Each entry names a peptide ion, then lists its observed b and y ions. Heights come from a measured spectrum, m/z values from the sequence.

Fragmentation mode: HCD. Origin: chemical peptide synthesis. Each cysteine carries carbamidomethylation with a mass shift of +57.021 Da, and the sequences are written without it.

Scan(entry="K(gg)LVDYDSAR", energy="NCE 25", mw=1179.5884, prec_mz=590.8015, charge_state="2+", peaks=[(175.119, 20, "y1"), (246.156, 10, "y2"), (333.188, 100, "y3"), (356.229, 280, "b2"), (448.215, 70, "y4"), (455.298, 290, "b3"), (570.325, 70, "b4"), (611.278, 180, "y5"), (726.305, 490, "y6"), (733.388, 30, "b5"), (825.374, 999, "y7"), (848.415, 60, "b6"), (938.458, 170, "y8"), (1006.484, 20, "b8")])

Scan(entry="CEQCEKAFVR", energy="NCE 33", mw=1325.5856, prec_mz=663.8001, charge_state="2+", peaks=[(175.119, 579, "y1"), (274.187, 170, "y2"), (290.081, 729, "b2"), (418.139, 300, "b3"), (421.256, 340, "y3"), (455.234, 80, "y7++"), (492.293, 579, "y4"), (519.263, 240, "y8++"), (578.170, 100, "b4"), (583.785, 200, "y9++"), (620.388, 529, "y5"), (707.212, 80, "b5"), (749.430, 430, "y6"), (906.344, 80, "b7"), (909.461, 999, "y7"), (1037.520, 679, "y8"), (1053.413, 60, "b8"), (1166.562, 70, "y9")])

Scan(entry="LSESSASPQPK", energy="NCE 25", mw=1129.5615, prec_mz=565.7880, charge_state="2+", peaks=[(147.113, 80, "y1"), (201.123, 569, "b2"), (244.166, 889, "y2"), (330.166, 140, "b3"), (372.224, 30, "y3"), (417.198, 150, "b4"), (465.730, 160, "y9++"), (469.277, 460, "y4"), (504.230, 80, "b5"), (509.246, 140, "y10++"), (556.309, 519, "y5"), (575.267, 70, "b6"), (627.346, 559, "y6"), (662.299, 80, "b7"), (714.378, 559, "y7"), (801.410, 999, "y8"), (887.411, 280, "b9"), (930.453, 879, "y9"), (984.463, 20, "b10"), (1017.485, 529, "y10")])

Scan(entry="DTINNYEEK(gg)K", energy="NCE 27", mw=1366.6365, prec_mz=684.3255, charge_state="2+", peaks=[(147.113, 120, "y1"), (217.082, 280, "b2"), (330.166, 60, "b3"), (389.251, 160, "y2"), (444.209, 60, "b4"), (462.725, 40, "y6++"), (518.293, 100, "y3"), (519.746, 140, "y7++"), (558.252, 60, "b5"), (576.288, 280, "y8++"), (647.336, 320, "y4"), (721.315, 50, "b6"), (810.399, 350, "y5"), (924.442, 480, "y6"), (1038.485, 999, "y7"), (1151.569, 150, "y8")])

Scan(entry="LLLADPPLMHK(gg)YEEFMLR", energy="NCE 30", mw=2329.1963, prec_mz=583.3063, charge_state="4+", peaks=[(175.119, 40, "y1"), (227.175, 410, "b2"), (288.203, 40, "y2"), (340.259, 50, "b3"), (419.243, 40, "y3"), (526.324, 40, "b5"), (566.312, 70, "y4"), (569.950, 50, "y12+++"), (602.301, 819, "y13+++"), (615.303, 30, "y8++"), (640.643, 40, "y14+++"), (683.832, 50, "y9++"), (695.354, 70, "y5"), (749.352, 50, "y10++"), (805.895, 70, "y11++"), (824.397, 50, "y6"), (854.421, 410, "y12++"), (902.947, 999, "y13++"), (960.461, 150, "y14++"), (987.460, 70, "y7"), (995.979, 80, "y15++"), (1229.598, 20, "y8")])

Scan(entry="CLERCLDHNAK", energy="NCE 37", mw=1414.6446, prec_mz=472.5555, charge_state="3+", peaks=[(147.113, 929, "y1"), (218.150, 699, "y2"), (235.130, 200, "y4++"), (274.122, 290, "b2"), (280.136, 70, "b4++"), (332.193, 799, "y3"), (403.165, 60, "b3"), (469.252, 819, "y4"), (507.251, 160, "y8++"), (542.737, 370, "b8++"), (559.266, 410, "b4"), (571.772, 539, "y9++"), (584.279, 490, "y5"), (599.758, 250, "b9++"), (628.314, 450, "y10++"), (635.277, 80, "b10++"), (697.363, 120, "y6"), (719.296, 190, "b5"), (832.380, 180, "b6"), (857.393, 70, "y7"), (947.407, 999, "b7")])

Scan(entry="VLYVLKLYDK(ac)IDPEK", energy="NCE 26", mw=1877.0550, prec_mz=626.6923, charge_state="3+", peaks=[(147.113, 20, "y1"), (213.160, 190, "b2"), (373.208, 160, "y3"), (376.223, 60, "b3"), (488.235, 40, "y4"), (601.319, 20, "y5"), (645.851, 80, "y10++"), (702.393, 220, "y11++"), (751.927, 180, "y12++"), (771.425, 80, "y6"), (833.459, 999, "y13++"), (886.452, 30, "y7"), (890.001, 120, "y14++"), (1049.515, 70, "y8"), (1162.599, 70, "y9"), (1290.694, 20, "y10"), (1403.778, 10, "y11")])

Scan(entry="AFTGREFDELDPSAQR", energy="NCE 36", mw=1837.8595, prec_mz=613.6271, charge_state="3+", peaks=[(175.119, 70, "y1"), (219.113, 70, "b2"), (279.653, 180, "y5++"), (303.178, 20, "y2"), (320.160, 10, "b3"), (374.215, 60, "y3"), (461.247, 190, "y4"), (533.283, 10, "b5"), (558.299, 999, "y5"), (662.326, 20, "b6"), (673.326, 90, "y6"), (760.360, 20, "y13++"), (786.410, 30, "y7"), (809.394, 10, "b7"), (810.884, 90, "y14++"), (915.453, 20, "y8"), (924.421, 140, "b8"), (1053.464, 150, "b9"), (1281.575, 50, "b11")])

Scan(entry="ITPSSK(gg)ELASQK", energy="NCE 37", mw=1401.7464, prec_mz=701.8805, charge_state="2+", peaks=[(147.113, 290, "y1"), (215.139, 240, "b2"), (275.171, 100, "y2"), (362.203, 390, "y3"), (433.241, 300, "y4"), (502.772, 70, "y8++"), (546.325, 240, "y5"), (594.815, 999, "y10++"), (645.338, 100, "y11++"), (675.367, 320, "y6"), (728.394, 60, "b6"), (917.505, 150, "y7"), (1004.537, 340, "y8"), (1091.569, 509, "y9"), (1188.622, 589, "y10")])

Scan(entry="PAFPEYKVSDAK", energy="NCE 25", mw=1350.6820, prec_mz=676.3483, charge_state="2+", peaks=[(147.113, 40, "y1"), (169.097, 569, "b2"), (218.150, 330, "y2"), (316.166, 569, "b3"), (333.177, 10, "y3"), (413.218, 20, "b4"), (420.209, 40, "y4"), (518.769, 230, "y9++"), (519.277, 110, "y5"), (542.261, 30, "b5"), (567.777, 10, "b10++"), (592.303, 689, "y10++"), (627.822, 100, "y11++"), (647.372, 40, "y6"), (705.324, 40, "b6"), (810.436, 60, "y7"), (833.419, 20, "b7"), (932.488, 30, "b8"), (939.478, 50, "y8"), (1019.520, 30, "b9"), (1036.531, 999, "y9"), (1134.547, 200, "b10"), (1183.599, 140, "y10"), (1205.584, 30, "b11"), (1254.636, 50, "y11")])

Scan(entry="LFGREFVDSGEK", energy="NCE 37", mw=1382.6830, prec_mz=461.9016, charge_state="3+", peaks=[(147.113, 829, "y1"), (261.160, 50, "b2"), (276.155, 190, "y2"), (333.177, 260, "y3"), (420.209, 999, "y4"), (474.282, 20, "b4"), (533.762, 10, "y9++"), (535.236, 310, "y5"), (562.273, 430, "y10++"), (603.325, 80, "b5"), (634.304, 100, "y6"), (635.807, 509, "y11++"), (750.393, 90, "b6"), (781.373, 60, "y7"), (910.415, 80, "y8"), (964.489, 10, "b8")])

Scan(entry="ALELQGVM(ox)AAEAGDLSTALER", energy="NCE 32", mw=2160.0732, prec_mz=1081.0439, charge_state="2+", peaks=[(175.119, 260, "y1"), (185.128, 719, "b2"), (304.162, 130, "y2"), (314.171, 999, "b3"), (417.246, 150, "y3"), (427.255, 220, "b4"), (488.283, 150, "y4"), (555.314, 80, "b5"), (581.291, 50, "y11++"), (589.330, 150, "y5"), (612.335, 150, "b6"), (676.362, 300, "y6"), (711.404, 90, "b7"), (789.446, 649, "y7"), (858.439, 50, "b8"), (867.920, 20, "y17++"), (904.473, 110, "y8"), (929.476, 50, "b9"), (961.495, 619, "y9"), (1000.513, 30, "b10"), (1032.532, 699, "y10"), (1161.575, 629, "y11"), (1232.612, 699, "y12"), (1303.649, 709, "y13"), (1450.684, 460, "y14"), (1549.753, 80, "y15"), (1606.774, 400, "y16"), (1734.833, 70, "y17")])